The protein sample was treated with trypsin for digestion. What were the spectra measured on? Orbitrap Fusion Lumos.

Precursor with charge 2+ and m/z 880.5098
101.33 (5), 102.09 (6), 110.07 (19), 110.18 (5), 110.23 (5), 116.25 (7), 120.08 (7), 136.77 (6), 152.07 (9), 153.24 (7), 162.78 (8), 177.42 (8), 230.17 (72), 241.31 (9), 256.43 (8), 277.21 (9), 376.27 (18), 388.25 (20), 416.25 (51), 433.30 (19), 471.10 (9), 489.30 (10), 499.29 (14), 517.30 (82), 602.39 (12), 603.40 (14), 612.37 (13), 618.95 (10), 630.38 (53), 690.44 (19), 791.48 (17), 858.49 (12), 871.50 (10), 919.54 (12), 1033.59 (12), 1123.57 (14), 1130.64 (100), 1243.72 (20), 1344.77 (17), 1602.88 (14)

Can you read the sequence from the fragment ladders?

From precursor m/z 880.5098 and charge 2+, the neutral mass comes to 1759.005 Da.

From a start of water plus a proton (19.018), the y ions read from the C-terminal end:
y1 376.27: +357.25 = K(+229.16)
y2 433.30: +57.03 = G
y4 603.40: +170.10 = possibly A + V, or G + L/I
y5 690.44: +87.04 = S
y6 791.48: +101.04 = T
y7 919.54: +128.06 = Q
y8 1033.59: +114.05 = N
y9 1130.64: +97.05 = P
y10 1243.72: +113.08 = L/I
y11 1344.77: +101.05 = T
Last y ion to whole peptide (MH+): 415.24 = W with the terminal +229.16

With a proton (1.007) as the starting point, the b ladder from the N-terminus reads:
b1 416.25: +415.24 = W with the terminal +229.16
b2 517.30: +101.05 = T
b3 630.38: +113.08 = L/I

From these steps alone: (+229.16)-WTLPNQTS(170.10 Da)GK(+229.16). I and L are not distinguished.

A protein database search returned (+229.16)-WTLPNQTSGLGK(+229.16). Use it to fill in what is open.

170.10 Da is GL, whose residues add up to 170.106.
Calculated mass 1759.003 Da; observed 1759.005 Da.

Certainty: 0.99
Ions assigned: {"230.17": "intact tag", "376.27": "y1", "388.25": "a1", "416.25": "b1", "433.30": "y2", "489.30": "a2", "499.29": "b2-H2O", "517.30": "b2", "603.40": "y4", "612.37": "b3-H2O", "630.38": "b3", "690.44": "y5", "791.48": "y6", "871.50": "parent-H2O^2", "919.54": "y7", "1033.59": "y8", "1130.64": "y9", "1243.72": "y10", "1344.77": "y11"}